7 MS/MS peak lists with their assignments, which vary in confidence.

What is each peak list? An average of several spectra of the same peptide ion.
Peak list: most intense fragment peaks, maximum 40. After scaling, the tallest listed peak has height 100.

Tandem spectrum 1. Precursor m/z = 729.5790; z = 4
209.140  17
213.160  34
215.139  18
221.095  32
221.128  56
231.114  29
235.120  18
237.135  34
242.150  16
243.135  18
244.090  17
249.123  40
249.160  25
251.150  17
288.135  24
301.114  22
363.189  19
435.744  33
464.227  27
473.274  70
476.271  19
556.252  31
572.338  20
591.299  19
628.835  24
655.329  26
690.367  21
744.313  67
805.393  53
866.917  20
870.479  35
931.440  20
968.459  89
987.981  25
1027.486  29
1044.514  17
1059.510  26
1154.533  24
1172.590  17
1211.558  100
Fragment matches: y5 (473.274) | y6 +V (572.338) | y10 (1059.510) | y11 +L (1172.590) | y12(2+) +H (655.329) | b2 +HV (237.135) | b5 +FN[+0.9840]G (556.252) | b7 +MG (744.313) | a2 (209.140)
Suggested sequence: HVFN[+0.9840]GMGYDGDN[+0.9840]ISPHLAWDDVPAGTK, probability 90%
Residues whose order the peaks leave open: H1-V2, F3-G5, M6-G7, Y8-P15, A18-D21, P23-K27

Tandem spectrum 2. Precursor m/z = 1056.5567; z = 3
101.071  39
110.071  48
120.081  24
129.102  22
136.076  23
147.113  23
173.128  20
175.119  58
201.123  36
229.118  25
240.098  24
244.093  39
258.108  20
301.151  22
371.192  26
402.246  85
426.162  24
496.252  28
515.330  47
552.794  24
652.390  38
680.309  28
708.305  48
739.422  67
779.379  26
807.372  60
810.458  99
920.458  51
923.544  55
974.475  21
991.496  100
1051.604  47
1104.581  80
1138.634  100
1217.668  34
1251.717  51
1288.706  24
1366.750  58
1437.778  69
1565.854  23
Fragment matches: y1 +R (175.119) | y4 +GGL (402.246) | y5 +I (515.330) | y6 +H (652.390) | y7 +S (739.422) | y8 +A (810.458) | y9 +L (923.544) | y10 +Q (1051.604) | y11 +S (1138.634) | y12 +L (1251.717) | y13 +D (1366.750) | y14 +A (1437.778) | y15 +Q (1565.854) | b7 (708.305) | b8 +V (807.372) | b9 +L (920.458) | b10 +A (991.496) | b10(2+) (496.252) | b11 +I (1104.581) | b11(2+) (552.794) | b12 +L (1217.668) | b13 +A (1288.706) | b5-17 (426.162) | b10-17 (974.475) | a7 (680.309) | a8 (779.379) | internal-LS-28 (173.128) | internal-LS (201.123) | internal-DL (229.118) | internal-DQ (244.093) | internal-AAD (258.108) | internal-LAAD (371.192) | imm(Q) (101.071) | imm(H) (110.071)
Suggested sequence: GN[+0.9840]GVNQHVLAILAADQQADLSQLASHIGGLR, probability 90%; else GNGVN[+0.9840]QHVLAILAADQQADLSQLASHIGGLR, probability 10%
These differ only in where the modification sits.
Residues whose order the peaks leave open: G1-H7, A14-Q16, G28-L30

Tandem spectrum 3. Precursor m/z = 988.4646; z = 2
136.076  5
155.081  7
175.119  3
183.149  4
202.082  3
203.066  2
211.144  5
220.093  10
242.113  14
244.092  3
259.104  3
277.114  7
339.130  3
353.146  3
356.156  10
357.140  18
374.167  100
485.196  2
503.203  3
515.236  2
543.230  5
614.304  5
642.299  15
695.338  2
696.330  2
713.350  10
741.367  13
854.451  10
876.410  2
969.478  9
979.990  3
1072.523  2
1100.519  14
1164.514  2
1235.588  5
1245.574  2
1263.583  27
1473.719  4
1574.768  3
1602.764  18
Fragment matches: y2 +SN (220.093) | y3 +G (277.114) | y4 +P (374.167) | y7 +PLE (713.350) | y8 +Y (876.410) | b5 (543.230) | b6 +V (642.299) | b7 +V (741.367) | b8 +I (854.451) | b9 +D (969.478) | b10 +M (1100.519) | b11 +Y (1263.583) | b13 +PL (1473.719) | b14 +E (1602.764) | y2-18 (202.082) | y2-17 (203.066) | y3-18 (259.104) | y4-18 (356.156) | y4-17 (357.140) | y5-18 (485.196) | y7-18 (695.338) | b11-18 (1245.574) | a5 (515.236) | a6 (614.304) | a10 (1072.523) | a11 (1235.588) | a14 (1574.768) | internal-PG (155.081) | internal-PL-28 (183.149) | internal-PL (211.144) | internal-PGS (242.113) | imm(Y) (136.076) | y7-18 M+1 (696.330)
Suggested sequence: GQYGHVVIDMYPLEPGSN, probability 99%
Residues whose order the peaks leave open: G1-H5, P12-L13, S17-N18

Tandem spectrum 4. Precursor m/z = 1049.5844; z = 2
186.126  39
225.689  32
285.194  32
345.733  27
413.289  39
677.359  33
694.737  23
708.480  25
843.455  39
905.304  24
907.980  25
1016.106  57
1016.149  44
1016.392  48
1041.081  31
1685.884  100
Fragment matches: y6 (677.359) | y15 (1685.884) | y15(2+) (843.455) | b2 +GK (186.126) | b3 +V (285.194) | b4 +K (413.289) | prec-17(2+) (1041.081)
Suggested sequence: GKVKPNQQVTIIDSEGKTR, probability 60%

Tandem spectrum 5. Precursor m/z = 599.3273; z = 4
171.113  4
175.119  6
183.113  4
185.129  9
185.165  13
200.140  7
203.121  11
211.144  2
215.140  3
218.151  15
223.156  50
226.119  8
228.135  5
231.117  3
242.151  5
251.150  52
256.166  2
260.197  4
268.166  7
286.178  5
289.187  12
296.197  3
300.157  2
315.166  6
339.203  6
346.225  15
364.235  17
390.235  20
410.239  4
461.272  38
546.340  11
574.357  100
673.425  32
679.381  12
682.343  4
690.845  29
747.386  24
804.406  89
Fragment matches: y2 +AK (218.151) | y3 +A (289.187) | y4 +T (390.235) | y5 +A (461.272) | y6 +L (574.357) | y7 +V (673.425) | b2 +HI (251.150) | b3 +I (364.235) | b6 +SIN[+0.9840] (679.381) | b12(2+) (690.845) | b13(2+) +L (747.386) | y2-18 (200.140) | b3-18 (346.225) | b5-18 (546.340) | a2 (223.156) | internal-LA (185.129) | internal-LAT-18 (268.166) | internal-LAT (286.178) | internal-ATAA (315.166)
Suggested sequence: HIISIN[+0.9840]DLSRDDLN[+0.9840]LVLATAAK, probability 99%
Residues whose order the peaks leave open: H1-I2, S4-N6, D7-D12, N14-L15, A21-K22

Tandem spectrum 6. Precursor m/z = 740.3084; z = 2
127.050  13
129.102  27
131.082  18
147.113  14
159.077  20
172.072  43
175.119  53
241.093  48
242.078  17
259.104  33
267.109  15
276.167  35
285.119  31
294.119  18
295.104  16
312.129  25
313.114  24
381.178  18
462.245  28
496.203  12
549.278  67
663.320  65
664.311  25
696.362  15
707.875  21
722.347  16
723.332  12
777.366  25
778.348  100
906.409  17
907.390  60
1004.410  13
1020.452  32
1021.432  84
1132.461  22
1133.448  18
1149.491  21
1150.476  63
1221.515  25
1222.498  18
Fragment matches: y1 +R (175.119) | y2 +T (276.167) | y3 +W (462.245) | y4 +S (549.278) | y5 +N (663.320) | y6 +N[+0.9840] (778.348) | y7 +E (907.390) | y8 +N (1021.432) | y9 +E (1150.476) | y10 +A (1221.515) | b2 +GN (172.072) | b3 +S (259.104) | y8-17 (1004.410) | y9-18 (1132.461) | y9-17 (1133.448) | b3-18 (241.093) | b3-17 (242.078) | b4-18 (312.129) | b4-17 (313.114) | internal-SA-28 (131.082) | internal-SA (159.077) | y10 M+1 (1222.498)
Suggested sequence: GNSAENEN[+0.9840]NSWTR, probability 50%; else GNSAENENN[+0.9840]SWTR, probability 50%
These differ only in where the modification sits.

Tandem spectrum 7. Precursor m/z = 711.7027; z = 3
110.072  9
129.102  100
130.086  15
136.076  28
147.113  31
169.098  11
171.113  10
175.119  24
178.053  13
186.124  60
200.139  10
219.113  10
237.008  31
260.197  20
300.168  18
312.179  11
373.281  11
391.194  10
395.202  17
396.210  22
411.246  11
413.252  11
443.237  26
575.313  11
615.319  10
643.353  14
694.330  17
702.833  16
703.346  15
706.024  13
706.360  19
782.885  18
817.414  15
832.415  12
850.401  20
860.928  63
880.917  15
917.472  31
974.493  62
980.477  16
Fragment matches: y1 +K (147.113) | y2 +L (260.197) | y3 +I (373.281) | y13(2+) (782.885) | y14(2+) +V (832.415) | y15(2+) +G (860.928) | y16(2+) +L (917.472) | y17(2+) +N (974.493) | b2 +GK (186.124) | b3 +N (300.168) | b4 +L (413.252) | b16(2+) (880.917) | y1-18 (129.102) | y1-17 (130.086) | b2-17 (169.098) | prec-17(3+) (706.024) | internal-LG (171.113) | imm(Y) (136.076) | prec-17(3+) M+1 (706.360)
Suggested sequence: GKNLGVINGRNYDDEDILK, probability 90%
Residues whose order the peaks leave open: G1-K2, I7-D16

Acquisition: Sample source (organism): Escherichia coli. Precursor fragmentation: HCD.